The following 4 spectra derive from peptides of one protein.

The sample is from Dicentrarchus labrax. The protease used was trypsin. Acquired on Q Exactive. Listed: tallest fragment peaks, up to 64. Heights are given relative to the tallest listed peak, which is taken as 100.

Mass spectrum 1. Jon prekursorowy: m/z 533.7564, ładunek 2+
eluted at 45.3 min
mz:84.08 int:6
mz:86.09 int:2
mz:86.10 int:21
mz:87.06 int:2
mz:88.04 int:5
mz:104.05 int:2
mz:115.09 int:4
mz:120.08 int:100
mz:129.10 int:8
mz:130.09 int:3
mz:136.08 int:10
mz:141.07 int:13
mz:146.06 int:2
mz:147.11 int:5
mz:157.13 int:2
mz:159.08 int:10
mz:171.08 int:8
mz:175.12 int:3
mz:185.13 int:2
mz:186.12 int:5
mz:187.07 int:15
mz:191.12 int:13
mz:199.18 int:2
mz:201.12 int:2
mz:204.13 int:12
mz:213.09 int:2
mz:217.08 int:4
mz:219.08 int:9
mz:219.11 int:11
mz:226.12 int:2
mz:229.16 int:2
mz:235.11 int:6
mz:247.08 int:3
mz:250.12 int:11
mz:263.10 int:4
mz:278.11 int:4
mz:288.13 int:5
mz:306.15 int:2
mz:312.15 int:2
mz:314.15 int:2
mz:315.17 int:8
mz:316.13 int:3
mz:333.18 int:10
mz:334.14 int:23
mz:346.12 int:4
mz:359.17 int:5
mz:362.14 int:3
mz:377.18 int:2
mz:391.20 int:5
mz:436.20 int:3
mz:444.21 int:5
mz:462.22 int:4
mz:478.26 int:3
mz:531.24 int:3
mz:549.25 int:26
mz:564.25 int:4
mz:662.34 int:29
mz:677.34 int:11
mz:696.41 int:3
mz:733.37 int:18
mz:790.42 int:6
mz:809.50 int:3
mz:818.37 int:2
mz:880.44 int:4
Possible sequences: {"ADFALSEEGK": 0.99}
Ion assignments: 147.11 y1, 204.13 y2, 333.18 y3, 462.22 y4, 549.25 y5, 662.34 y6, 733.37 y7, 880.44 y8, 187.07 b2, 334.14 b3, 129.10 y1-H2O, 130.09 y1-NH3, 186.12 y2-H2O, 315.17 y3-H2O, 444.21 y4-H2O, 531.24 y5-H2O, 316.13 b3-H2O, 159.08 a2, 306.15 a3, 157.13 internal-AL-CO, 185.13 internal-AL, 191.12 internal-FA-CO, 201.12 internal-LS, 217.08 internal-SE, 219.11 internal-FA, 235.11 internal-DF-CO, 263.10 internal-DF, 346.12 internal-SEE, 84.08 imm K-NH3, 86.10 imm L/I, 88.04 imm D, 120.08 imm F

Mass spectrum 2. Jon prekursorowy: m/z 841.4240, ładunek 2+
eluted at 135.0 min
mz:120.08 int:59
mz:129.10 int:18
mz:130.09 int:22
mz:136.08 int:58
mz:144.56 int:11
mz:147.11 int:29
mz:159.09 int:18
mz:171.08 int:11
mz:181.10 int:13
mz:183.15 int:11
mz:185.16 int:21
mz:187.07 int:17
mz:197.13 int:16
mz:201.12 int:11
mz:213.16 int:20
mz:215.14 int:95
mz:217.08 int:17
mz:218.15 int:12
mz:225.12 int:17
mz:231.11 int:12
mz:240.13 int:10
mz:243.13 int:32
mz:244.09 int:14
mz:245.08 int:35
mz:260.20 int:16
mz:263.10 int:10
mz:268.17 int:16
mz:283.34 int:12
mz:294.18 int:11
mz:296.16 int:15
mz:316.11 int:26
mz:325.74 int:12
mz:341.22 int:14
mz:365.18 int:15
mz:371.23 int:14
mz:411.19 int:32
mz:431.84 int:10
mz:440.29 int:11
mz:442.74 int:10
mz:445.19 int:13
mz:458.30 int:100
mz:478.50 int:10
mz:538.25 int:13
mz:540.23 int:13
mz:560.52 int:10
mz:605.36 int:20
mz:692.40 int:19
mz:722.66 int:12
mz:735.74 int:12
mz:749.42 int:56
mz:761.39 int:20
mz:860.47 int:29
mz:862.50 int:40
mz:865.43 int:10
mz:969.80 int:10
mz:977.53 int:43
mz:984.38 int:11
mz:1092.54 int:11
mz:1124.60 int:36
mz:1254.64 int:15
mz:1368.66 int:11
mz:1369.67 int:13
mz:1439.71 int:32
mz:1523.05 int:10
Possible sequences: {"ELADEFDIGSFPTLK": 0.99}
Ion assignments: 147.11 y1, 260.20 y2, 458.30 y4, 605.36 y5, 692.40 y6, 749.42 y7, 862.50 y8, 977.53 y9, 1124.60 y10, 1368.66 y12, 1439.71 y13, 243.13 b2, 129.10 y1-H2O, 130.09 y1-NH3, 440.29 y4-H2O, 225.12 b2-H2O, 296.16 b3-H2O, 411.19 b4-H2O, 540.23 b5-H2O, 215.14 a2, 187.07 internal-AD, 217.08 internal-DE-CO, 245.08 internal-DE, 263.10 internal-FD, 316.11 internal-ADE, 120.08 imm F

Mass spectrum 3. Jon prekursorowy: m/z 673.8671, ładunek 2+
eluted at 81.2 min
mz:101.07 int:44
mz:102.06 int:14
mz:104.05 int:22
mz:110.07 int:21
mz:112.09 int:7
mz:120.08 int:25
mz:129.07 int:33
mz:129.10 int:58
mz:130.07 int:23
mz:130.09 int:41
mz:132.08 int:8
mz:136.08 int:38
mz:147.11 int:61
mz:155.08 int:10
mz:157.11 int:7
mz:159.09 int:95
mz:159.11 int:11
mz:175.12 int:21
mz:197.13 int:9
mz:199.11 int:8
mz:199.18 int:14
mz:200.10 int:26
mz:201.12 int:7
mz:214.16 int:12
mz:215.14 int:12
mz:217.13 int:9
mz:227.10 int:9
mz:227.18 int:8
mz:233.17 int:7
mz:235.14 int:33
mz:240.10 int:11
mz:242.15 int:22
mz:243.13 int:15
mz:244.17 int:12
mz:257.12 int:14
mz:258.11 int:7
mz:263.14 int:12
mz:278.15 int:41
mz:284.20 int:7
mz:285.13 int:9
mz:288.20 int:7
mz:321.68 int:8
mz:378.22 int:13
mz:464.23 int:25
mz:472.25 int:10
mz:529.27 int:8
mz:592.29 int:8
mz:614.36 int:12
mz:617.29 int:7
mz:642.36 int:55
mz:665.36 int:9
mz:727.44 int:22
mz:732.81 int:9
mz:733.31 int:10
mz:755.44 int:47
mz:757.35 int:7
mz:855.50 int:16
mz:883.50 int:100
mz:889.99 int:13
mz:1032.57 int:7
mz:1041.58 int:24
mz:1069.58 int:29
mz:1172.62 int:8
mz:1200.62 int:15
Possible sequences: {"RSVEGIIQWMK": 0.99}
Ion assignments: 147.11 y1, 278.15 y2, 464.23 y3, 592.29 y4, 472.25 b4, 529.27 b5, 642.36 b6, 321.68 b6++, 755.44 b7, 378.22 b7++, 883.50 b8, 1069.58 b9, 1200.62 b10, 129.10 y1-H2O, 130.09 y1-NH3, 1172.62 y10-H2O, 614.36 a6, 727.44 a7, 855.50 a8, 1041.58 a9, 665.36 precursor-NH3++, 199.18 internal-II-CO, 214.16 internal-IQ-CO, 227.18 internal-II, 242.15 internal-IQ, 284.20 internal-GII, 101.07 imm Q, 102.06 imm E, 104.05 imm M, 112.09 imm R-NH3, 159.09 imm W

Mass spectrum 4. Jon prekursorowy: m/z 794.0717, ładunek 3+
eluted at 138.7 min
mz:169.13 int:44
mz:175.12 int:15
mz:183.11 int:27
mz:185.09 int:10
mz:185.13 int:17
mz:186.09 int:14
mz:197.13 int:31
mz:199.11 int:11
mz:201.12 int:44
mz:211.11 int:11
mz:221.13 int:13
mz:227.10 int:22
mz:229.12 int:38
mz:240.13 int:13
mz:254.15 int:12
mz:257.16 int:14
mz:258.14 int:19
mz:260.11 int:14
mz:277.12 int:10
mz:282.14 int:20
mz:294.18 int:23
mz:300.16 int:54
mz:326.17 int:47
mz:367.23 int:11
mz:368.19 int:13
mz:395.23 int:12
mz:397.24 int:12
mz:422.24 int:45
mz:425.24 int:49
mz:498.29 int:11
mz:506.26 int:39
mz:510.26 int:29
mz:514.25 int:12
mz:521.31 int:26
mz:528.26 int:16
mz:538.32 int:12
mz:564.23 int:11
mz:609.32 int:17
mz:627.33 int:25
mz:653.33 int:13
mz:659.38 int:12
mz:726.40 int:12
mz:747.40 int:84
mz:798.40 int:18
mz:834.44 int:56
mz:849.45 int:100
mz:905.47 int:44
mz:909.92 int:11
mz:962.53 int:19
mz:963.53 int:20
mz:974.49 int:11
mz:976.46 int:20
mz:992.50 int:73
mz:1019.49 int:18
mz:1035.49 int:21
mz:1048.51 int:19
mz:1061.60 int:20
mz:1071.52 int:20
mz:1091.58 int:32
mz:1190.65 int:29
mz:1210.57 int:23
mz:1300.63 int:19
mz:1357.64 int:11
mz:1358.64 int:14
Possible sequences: {"EVALDVVDTEFAVSASPEVFQK": 0.99}
Ion assignments: 422.24 y3, 521.31 y4, 747.40 y6, 834.44 y7, 905.47 y8, 992.50 y9, 1091.58 y10, 229.12 b2, 300.16 b3, 528.26 b5, 627.33 b6, 726.40 b7, 1071.52 b10, 257.16 y2-H2O, 258.14 y2-NH3, 974.49 y9-H2O, 211.11 b2-H2O, 282.14 b3-H2O, 395.23 b4-H2O, 510.26 b5-H2O, 609.32 b6-H2O, 201.12 a2, 185.09 internal-SP, 185.13 internal-AL, 199.11 internal-PE-CO, 227.10 internal-PE, 277.12 internal-EF, 326.17 internal-PEV

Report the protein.
Protein disulfide-isomerase (pdia2, A0A8C4IP19).

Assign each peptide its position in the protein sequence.
ELADEFDIGSFPTLK (137-151), RSVEGIIQWMK (168-178), EVALDVVDTEFAVSASPEVFQK (222-243), ADFALSEEGK (262-271).

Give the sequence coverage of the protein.
The sequence coverage is 58 of 606 residues, equal to 10%.